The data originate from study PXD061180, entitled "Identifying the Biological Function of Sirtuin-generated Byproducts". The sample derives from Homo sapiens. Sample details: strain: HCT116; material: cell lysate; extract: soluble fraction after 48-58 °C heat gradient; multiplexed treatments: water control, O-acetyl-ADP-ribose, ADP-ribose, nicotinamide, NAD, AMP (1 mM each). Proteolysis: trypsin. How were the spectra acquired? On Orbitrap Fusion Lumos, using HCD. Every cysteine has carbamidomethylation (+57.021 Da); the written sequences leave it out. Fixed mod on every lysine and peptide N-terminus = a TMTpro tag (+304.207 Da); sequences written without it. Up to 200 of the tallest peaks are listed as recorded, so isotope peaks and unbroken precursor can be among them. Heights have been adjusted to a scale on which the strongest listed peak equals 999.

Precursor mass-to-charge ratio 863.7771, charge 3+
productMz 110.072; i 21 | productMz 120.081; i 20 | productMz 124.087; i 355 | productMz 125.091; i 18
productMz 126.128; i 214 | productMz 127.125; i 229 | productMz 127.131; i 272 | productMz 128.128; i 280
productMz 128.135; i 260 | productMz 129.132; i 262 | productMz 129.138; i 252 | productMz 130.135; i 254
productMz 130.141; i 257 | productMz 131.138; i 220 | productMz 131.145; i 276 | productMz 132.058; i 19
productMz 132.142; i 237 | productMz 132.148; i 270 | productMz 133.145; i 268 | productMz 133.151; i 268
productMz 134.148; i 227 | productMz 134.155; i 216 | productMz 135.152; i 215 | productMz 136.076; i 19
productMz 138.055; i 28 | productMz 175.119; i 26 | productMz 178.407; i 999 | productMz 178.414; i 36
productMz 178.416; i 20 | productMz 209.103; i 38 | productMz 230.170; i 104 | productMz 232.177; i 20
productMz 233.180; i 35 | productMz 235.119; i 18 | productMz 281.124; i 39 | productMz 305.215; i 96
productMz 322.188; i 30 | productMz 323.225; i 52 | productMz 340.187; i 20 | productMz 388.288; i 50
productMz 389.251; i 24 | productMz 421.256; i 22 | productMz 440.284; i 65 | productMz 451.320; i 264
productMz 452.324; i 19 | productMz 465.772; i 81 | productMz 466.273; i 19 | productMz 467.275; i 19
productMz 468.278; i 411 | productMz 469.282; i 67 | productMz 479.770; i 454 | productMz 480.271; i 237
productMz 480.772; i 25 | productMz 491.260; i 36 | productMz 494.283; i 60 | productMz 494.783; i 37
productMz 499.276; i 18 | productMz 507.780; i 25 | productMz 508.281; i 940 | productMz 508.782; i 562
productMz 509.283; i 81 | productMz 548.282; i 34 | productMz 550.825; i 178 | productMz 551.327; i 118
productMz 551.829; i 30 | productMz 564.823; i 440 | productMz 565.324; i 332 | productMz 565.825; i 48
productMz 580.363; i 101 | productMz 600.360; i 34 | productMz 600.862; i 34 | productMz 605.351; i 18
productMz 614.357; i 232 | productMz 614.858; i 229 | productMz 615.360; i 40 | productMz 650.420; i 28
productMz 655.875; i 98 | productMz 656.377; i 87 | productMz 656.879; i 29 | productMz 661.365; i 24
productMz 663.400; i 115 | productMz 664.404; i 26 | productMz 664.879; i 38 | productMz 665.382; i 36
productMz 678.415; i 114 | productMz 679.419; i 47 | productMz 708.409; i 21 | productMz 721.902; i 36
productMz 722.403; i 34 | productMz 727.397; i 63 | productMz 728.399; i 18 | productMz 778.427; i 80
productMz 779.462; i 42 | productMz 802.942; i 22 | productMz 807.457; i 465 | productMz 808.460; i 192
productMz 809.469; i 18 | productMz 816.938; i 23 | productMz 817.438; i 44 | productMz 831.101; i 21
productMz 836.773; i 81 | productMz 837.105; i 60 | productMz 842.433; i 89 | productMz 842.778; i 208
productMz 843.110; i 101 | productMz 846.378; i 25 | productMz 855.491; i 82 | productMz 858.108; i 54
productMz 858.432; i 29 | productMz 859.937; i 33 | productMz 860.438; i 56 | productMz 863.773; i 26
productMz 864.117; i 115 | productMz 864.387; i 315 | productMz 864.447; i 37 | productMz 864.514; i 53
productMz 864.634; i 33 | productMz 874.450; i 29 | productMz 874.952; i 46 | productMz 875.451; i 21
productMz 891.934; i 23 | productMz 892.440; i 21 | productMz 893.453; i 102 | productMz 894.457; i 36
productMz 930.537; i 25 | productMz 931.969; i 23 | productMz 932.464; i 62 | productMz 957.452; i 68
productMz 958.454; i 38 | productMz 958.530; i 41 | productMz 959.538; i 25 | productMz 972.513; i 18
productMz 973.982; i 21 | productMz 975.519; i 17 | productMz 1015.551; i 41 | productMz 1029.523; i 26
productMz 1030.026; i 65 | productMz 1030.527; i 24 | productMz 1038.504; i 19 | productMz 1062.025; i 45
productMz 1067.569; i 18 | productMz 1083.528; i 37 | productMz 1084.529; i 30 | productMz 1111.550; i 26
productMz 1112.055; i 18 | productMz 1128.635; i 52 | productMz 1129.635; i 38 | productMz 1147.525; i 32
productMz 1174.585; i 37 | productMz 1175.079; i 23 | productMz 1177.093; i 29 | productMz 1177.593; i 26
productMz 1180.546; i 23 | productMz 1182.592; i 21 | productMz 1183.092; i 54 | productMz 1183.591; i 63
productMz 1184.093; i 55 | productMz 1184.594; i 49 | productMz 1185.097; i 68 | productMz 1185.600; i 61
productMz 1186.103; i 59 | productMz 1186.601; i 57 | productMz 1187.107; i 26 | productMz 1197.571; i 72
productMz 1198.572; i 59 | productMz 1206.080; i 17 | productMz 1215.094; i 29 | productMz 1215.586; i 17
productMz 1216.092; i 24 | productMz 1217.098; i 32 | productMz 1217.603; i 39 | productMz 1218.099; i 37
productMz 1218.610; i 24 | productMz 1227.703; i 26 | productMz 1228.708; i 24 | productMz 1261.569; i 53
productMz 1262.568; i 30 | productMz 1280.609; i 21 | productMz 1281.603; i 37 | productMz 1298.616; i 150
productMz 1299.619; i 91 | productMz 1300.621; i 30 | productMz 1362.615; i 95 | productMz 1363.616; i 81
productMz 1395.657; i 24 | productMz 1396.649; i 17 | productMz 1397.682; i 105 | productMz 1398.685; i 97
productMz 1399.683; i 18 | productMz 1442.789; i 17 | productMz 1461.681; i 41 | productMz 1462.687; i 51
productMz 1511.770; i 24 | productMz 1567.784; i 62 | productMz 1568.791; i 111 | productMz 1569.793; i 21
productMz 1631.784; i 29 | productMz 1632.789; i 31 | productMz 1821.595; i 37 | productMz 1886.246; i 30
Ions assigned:
* 451.320 = y1
* 580.363 = y2
* 727.397 = y3
* 957.452 = y5
* 1147.525 = y6
* 1261.569 = y7
* 1362.615 = y8
* 891.934 = y12²⁺
* 468.278 = b1
* 678.415 = b3
* 807.457 = b4
* 1227.703 = b8
* 614.357 = b8²⁺
* 664.879 = b9²⁺
* 1442.789 = b10
* 721.902 = b10²⁺
* 816.938 = b11²⁺
* 874.450 = b12²⁺
* 931.969 = b13²⁺
* 663.400 = y3-CH4SO
* 778.427 = y4-CH4SO
* 893.453 = y5-CH4SO
* 1083.528 = y6-CH4SO
* 1197.571 = y7-CH4SO
* 1298.616 = y8-CH4SO
* 859.937 = y12-CH4SO²⁺
* 605.351 = b8-H2O²⁺
* 655.875 = b9-H2O²⁺
* 440.284 = a1
* 650.420 = a3
* 779.462 = a4
* 858.108 = precursor-NH3³⁺
* 863.773 = precursor³⁺
* 340.187 = int(PIE)
* 421.256 = int(HGII)
* 110.072 = immonium H
* 136.076 = immonium Y
* 305.215 = intact tag
* 126.128 = reporter ion
* 127.125 = reporter ion
* 127.131 = reporter ion
* 128.128 = reporter ion
* 128.135 = reporter ion
* 129.132 = reporter ion
* 129.138 = reporter ion
* 130.135 = reporter ion
* 130.141 = reporter ion
* 131.138 = reporter ion
* 131.145 = reporter ion
* 132.142 = reporter ion
* 132.148 = reporter ion
* 133.145 = reporter ion
* 133.151 = reporter ion
* 134.148 = reporter ion
* 134.155 = reporter ion
* 135.152 = reporter ion
* 452.324 = y1+i
* 469.282 = b1+i
* 614.858 = b8²⁺+i
* 615.360 = b8²⁺+2i
* 656.377 = b9-H2O²⁺+i
* 656.879 = b9-H2O²⁺+2i
* 664.404 = y3-CH4SO+i
* 665.382 = b9²⁺+i
* 679.419 = b3+i
* 722.403 = b10²⁺+i
* 728.399 = y3+i
* 808.460 = b4+i
* 809.469 = b4+2i
* 817.438 = b11²⁺+i
* 860.438 = y12-CH4SO²⁺+i
* 874.952 = b12²⁺+i
* 875.451 = b12²⁺+2i
* 892.440 = y12²⁺+i
* 894.457 = y5-CH4SO+i
* 958.454 = y5+i
* 1084.529 = y6-CH4SO+i
* 1198.572 = y7-CH4SO+i
* 1228.708 = b8+i
* 1262.568 = y7+i
* 1299.619 = y8-CH4SO+i
* 1300.621 = y8-CH4SO+2i
* 1363.616 = y8+i
Match: YPIEHGIITNW(kyn)DDM(ox)EK (high, 90%)
Mods: oxidation to kynurenine on W11 and oxidation on M14; Precursor mass error: +0.7 ppm; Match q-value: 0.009; Observed mass: 2588.309 Da; Order taken from the database: P2-I3, H5-I8